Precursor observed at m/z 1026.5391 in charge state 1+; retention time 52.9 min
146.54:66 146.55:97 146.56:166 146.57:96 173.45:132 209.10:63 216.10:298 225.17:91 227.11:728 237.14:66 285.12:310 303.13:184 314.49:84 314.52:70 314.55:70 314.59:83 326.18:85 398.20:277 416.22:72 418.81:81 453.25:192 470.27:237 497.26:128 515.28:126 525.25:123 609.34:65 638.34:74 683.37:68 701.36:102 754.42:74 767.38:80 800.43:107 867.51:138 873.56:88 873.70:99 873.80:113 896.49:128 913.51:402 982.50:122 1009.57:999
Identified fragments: y2-H2O 209.10; b2 216.10; y2 227.11; b3 303.13; y3 326.18; b4-H2O 398.20; b4 416.22; b5 515.28; b6 701.36; b7 800.43
Candidates, best first:
* SQSIVWVHA (confidence 99%)
Molecular formula: C47H71N13O13 | Theoretical neutral mass: 1025.5294 Da | Precursor mass error: +2.3 ppm | Backbone bonds with an ion: 6 of 8 | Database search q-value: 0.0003 | Source protein: Ataxin-10 (ATXN10, Q9UBB4) | Residues: 149-157 | Species: Homo sapiens | Measured neutral mass: 1025.532 Da

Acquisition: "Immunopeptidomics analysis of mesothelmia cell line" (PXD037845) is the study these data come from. Species: Homo sapiens. Sample preparation did not include digestion with a protease. Tandem mass spectra were obtained on Orbitrap Fusion.